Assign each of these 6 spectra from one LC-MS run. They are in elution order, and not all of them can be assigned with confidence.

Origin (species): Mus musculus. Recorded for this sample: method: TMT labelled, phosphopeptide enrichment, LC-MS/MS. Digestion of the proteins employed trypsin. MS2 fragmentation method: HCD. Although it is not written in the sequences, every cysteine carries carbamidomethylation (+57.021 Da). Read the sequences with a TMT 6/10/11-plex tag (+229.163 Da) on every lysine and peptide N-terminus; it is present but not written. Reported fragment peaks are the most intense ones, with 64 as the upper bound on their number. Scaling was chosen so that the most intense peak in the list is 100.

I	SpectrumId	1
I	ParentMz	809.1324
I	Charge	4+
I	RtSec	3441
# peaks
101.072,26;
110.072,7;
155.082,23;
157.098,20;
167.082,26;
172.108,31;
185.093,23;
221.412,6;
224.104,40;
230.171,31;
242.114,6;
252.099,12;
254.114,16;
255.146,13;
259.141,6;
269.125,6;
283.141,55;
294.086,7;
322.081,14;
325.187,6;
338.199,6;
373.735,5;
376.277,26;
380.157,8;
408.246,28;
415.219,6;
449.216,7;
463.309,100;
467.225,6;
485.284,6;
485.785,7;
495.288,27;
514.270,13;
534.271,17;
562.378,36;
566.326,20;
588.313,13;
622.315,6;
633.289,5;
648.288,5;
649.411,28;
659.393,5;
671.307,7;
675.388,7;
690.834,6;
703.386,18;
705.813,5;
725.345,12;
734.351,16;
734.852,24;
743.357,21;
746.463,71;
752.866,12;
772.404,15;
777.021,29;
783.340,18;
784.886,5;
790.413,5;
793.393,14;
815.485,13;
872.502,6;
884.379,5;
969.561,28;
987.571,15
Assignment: GAHAHS(ph)GPTSAGSSSVPSPGQPGS(ph)PSVSK, tentative; GAHAHSGPTSAGSSSVPS(ph)PGQPGS(ph)PSVSK, speculative; GAHAHSGPT(ph)SAGSSSVPSPGQPGS(ph)PSVSK, speculative; GAHAHSGPTSAGSSS(ph)VPSPGQPGS(ph)PSVSK, speculative
Same sequence; the site is what is uncertain.
Precursor neutral mass: 3232.500 Da
Assignments for the leading candidate:
m/z 101.072: immonium Q
m/z 110.072: immonium H
m/z 155.082: internal GP
m/z 157.098: internal PS-28
m/z 167.082: internal PS-18
m/z 185.093: internal PS
m/z 224.104: internal SPG-18
m/z 230.171: cleaved tag
m/z 242.114: internal SPG
m/z 283.141: internal PGQ
m/z 322.081: internal S(ph)GP
m/z 373.735: y5^2
m/z 376.277: y1
m/z 408.246: y6-98^2
m/z 415.219: b7-98^2
m/z 463.309: y2
m/z 467.225: internal PSPGQ
m/z 485.284: y8-98^2
m/z 495.288: b3
m/z 514.270: b9-98^2
m/z 534.271: y8^2
m/z 562.378: y3
m/z 566.326: b4
m/z 633.289: b11-18^2
m/z 649.411: y4
m/z 675.388: a5
m/z 703.386: b5
m/z 746.463: y5
m/z 772.404: b6-98
m/z 815.485: y6-98
m/z 872.502: y7-98
m/z 969.561: y8-98

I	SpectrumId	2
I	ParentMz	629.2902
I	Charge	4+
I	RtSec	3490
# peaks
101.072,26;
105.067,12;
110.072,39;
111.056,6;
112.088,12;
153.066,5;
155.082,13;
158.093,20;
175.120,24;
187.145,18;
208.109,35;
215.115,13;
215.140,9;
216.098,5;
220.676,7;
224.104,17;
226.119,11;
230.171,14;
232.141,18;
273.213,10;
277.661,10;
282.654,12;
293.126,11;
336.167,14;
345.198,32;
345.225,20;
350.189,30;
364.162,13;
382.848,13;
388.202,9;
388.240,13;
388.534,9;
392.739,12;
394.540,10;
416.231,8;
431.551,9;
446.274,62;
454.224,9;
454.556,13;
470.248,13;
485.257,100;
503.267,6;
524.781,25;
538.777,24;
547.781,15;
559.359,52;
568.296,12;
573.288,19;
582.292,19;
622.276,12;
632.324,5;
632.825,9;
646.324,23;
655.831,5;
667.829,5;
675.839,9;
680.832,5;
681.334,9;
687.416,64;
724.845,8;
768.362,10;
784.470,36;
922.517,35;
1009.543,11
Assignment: DASPGRGS(ph)HSQSSS(ph)PGALTLGR, speculative; DAS(ph)PGRGSHSQSSS(ph)PGALTLGR, speculative; DASPGRGS(ph)HSQSS(ph)SPGALTLGR, speculative; DAS(ph)PGRGSHSQSS(ph)SPGALTLGR, speculative
Same sequence; the site is what is uncertain.
Precursor neutral mass: 2513.132 Da
Assignments for the leading candidate:
m/z 101.072: immonium Q
m/z 110.072: immonium H
m/z 112.088: immonium R-17
m/z 155.082: internal PG
m/z 158.093: y1-17
m/z 175.120: y1
m/z 187.145: internal LT-28
m/z 215.115: y2-17
m/z 215.140: internal LT
m/z 216.098: internal SQ
m/z 226.119: internal PGA
m/z 230.171: cleaved tag
m/z 232.141: y2
m/z 345.198: b1
m/z 345.225: y3
m/z 388.240: a2
m/z 392.739: y8^2
m/z 416.231: b2
m/z 446.274: y4
m/z 470.248: b8-98^2
m/z 485.257: b3-18
m/z 503.267: b3
m/z 538.777: b9-98^2
m/z 559.359: y5
m/z 582.292: b10-98^2
m/z 622.276: b10-18^2
m/z 646.324: b11-98^2
m/z 687.416: y7
m/z 784.470: y8

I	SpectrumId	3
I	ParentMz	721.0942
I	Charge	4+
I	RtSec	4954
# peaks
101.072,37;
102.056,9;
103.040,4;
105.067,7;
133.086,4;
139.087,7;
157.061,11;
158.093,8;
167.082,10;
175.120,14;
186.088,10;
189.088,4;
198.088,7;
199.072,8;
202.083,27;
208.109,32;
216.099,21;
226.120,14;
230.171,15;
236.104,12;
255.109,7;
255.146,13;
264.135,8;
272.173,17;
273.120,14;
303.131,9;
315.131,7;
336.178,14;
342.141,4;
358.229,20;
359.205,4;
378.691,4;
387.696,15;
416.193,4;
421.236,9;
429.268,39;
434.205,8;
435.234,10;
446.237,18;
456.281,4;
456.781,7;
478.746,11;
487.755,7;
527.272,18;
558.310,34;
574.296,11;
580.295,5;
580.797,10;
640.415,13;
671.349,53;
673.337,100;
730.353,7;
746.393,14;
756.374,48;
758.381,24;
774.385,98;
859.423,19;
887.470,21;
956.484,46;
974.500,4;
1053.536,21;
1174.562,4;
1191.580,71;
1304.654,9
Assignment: QAEDTISNASSQLSS(ph)PPTSPQSSPR, tentative; QAEDTISNASSQLS(ph)SPPTSPQSSPR, speculative; QAEDTISNASS(ph)QLSSPPTSPQSSPR, speculative; QAEDTISNAS(ph)SQLSSPPTSPQSSPR, speculative
Same sequence; the site is what is uncertain.
Precursor neutral mass: 2880.348 Da
Assignments for the leading candidate:
m/z 101.072: immonium Q
m/z 102.056: immonium E
m/z 158.093: y1-17
m/z 175.120: y1
m/z 186.088: internal NA
m/z 189.088: internal TS
m/z 198.088: internal SQ-18
m/z 202.083: internal SN
m/z 216.099: internal SQ
m/z 226.120: internal PQ
m/z 230.171: cleaved tag
m/z 255.109: internal SNA-18
m/z 255.146: y2-17
m/z 272.173: y2
m/z 273.120: internal SNA
m/z 303.131: internal SSQ
m/z 336.178: y6^2
m/z 358.229: b1
m/z 359.205: y3
m/z 429.268: b2
m/z 446.237: y4
m/z 478.746: y9^2
m/z 527.272: y10^2
m/z 558.310: b3
m/z 574.296: y5
m/z 671.349: y6
m/z 673.337: b4
m/z 746.393: a5
m/z 756.374: b5-18
m/z 758.381: y7
m/z 774.385: b5
m/z 859.423: y8
m/z 887.470: b6
m/z 956.484: y9
m/z 974.500: b7
m/z 1053.536: y10

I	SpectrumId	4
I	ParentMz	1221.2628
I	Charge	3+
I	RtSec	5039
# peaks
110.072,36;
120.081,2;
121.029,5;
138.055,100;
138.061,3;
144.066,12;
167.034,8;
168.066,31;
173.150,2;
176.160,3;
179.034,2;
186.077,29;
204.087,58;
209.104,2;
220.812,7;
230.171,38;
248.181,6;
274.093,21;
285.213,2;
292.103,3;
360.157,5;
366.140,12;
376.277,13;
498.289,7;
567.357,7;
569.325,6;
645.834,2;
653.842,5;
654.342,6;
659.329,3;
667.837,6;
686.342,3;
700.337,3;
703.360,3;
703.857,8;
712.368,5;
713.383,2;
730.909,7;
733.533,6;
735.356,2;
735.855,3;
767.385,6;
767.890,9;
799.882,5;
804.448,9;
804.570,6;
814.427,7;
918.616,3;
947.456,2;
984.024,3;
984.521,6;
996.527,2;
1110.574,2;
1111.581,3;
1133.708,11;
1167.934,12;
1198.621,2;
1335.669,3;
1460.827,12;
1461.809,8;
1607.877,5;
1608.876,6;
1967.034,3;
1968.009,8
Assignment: M(ox)GQAGS(ph)TISNSHAQPFDFPDDSQNAKK, tentative; M(ox)GQAGST(ph)ISNSHAQPFDFPDDSQNAKK, speculative; M(ox)GQAGSTIS(ph)NSHAQPFDFPDDSQNAKK, speculative; M(ox)GQAGSTISNS(ph)HAQPFDFPDDSQNAKK, speculative
Same sequence; the site is what is uncertain.
Precursor neutral mass: 3660.767 Da
Assignments for the leading candidate:
m/z 110.072: immonium H
m/z 120.081: immonium F
m/z 230.171: cleaved tag
m/z 360.157: internal PFD
m/z 376.277: y1
m/z 498.289: b3-64
m/z 567.357: y6^2
m/z 569.325: b4-64
m/z 730.909: y9^2
m/z 733.533: y2
m/z 735.356: b13-98^2
m/z 735.855: b13-98^2 iso1
m/z 804.448: y10^2
m/z 804.570: y3
m/z 918.616: y4
m/z 984.024: y13^2
m/z 984.521: y13^2 iso1
m/z 1133.708: y6
m/z 1460.827: y9
m/z 1607.877: y10
m/z 1608.876: y10 iso1
m/z 1967.034: y13

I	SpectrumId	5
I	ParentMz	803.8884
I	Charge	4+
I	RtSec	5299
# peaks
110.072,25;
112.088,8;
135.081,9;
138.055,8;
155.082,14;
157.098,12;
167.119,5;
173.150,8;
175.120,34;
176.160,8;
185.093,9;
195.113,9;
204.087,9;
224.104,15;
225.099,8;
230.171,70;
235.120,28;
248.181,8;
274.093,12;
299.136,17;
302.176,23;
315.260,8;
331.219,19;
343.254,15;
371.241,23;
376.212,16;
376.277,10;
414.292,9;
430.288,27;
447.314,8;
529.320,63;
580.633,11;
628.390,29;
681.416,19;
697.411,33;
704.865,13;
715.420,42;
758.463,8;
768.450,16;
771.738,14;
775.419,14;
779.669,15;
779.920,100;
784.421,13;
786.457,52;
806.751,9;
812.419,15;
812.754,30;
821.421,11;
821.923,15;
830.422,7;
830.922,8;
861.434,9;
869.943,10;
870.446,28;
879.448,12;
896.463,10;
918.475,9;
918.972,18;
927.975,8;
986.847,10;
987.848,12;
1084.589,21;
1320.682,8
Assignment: LADVSAPSGGPPPPHS(ph)PYSGPPSRGS(ph)PVR, speculative; LADVSAPSGGPPPPHSPYSGPPS(ph)RGS(ph)PVR, speculative; LADVSAPSGGPPPPHSPY(ph)SGPPSRGS(ph)PVR, speculative; LADVSAPSGGPPPPHS(ph)PY(ph)SGPPSRGSPVR, speculative
Same sequence; the site is what is uncertain.
Precursor neutral mass: 3211.524 Da
Assignments for the leading candidate:
m/z 110.072: immonium H
m/z 112.088: immonium R-17
m/z 175.120: y1
m/z 230.171: cleaved tag
m/z 299.136: internal PSGG
m/z 315.260: a1
m/z 343.254: b1
m/z 371.241: y3
m/z 414.292: b2
m/z 529.320: b3
m/z 628.390: b4
m/z 697.411: b5-18
m/z 715.420: b5
m/z 758.463: a6
m/z 768.450: b6-18
m/z 786.457: b6
m/z 1084.589: b10

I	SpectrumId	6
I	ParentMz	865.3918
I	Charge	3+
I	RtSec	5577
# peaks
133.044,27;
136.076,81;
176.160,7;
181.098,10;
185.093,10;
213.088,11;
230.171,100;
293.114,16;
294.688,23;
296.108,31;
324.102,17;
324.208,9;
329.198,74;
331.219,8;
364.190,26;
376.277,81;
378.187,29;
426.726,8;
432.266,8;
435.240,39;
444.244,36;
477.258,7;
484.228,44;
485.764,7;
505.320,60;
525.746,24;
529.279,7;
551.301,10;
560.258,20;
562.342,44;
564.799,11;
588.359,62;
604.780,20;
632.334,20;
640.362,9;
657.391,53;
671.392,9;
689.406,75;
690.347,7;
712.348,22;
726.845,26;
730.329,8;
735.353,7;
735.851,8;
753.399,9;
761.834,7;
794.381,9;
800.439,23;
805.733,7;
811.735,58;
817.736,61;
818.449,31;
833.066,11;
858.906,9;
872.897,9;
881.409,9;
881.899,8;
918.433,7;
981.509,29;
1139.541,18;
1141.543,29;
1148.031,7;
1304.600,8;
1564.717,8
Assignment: TTRS(ph)PDTSAYCYETM(ox)EK, firm
PTMs: phosphorylation on S4 and oxidation on M15; Calculated mass: 2593.1483 Da; Precursor mass error: +2.0 ppm; Precursor neutral mass: 2593.154 Da; Residues whose order the peaks leave open: P5-D6, T7-E13, T14-M15
Assignments:
m/z 133.044: immonium C(cam)
m/z 136.076: immonium Y
m/z 185.093: internal PD-28
m/z 213.088: internal PD
m/z 230.171: cleaved tag
m/z 293.114: internal YE
m/z 294.688: b3^2
m/z 296.108: internal YC-28
m/z 324.102: internal YC
m/z 329.198: b4-98^2
m/z 331.219: b1
m/z 376.277: y1
m/z 378.187: b4^2
m/z 432.266: b2
m/z 435.240: b6-98^2
m/z 484.228: b6^2
m/z 485.764: b7-98^2
m/z 505.320: y2
m/z 525.746: b7-18^2
m/z 529.279: b8-98^2
m/z 564.799: b9-98^2
m/z 588.359: y3-64
m/z 604.780: b9-18^2
m/z 657.391: b4-98
m/z 689.406: y4-64
m/z 753.399: y4
m/z 818.449: y5-64
m/z 981.509: y6-64
m/z 1141.543: y7-64
m/z 1304.600: y8-64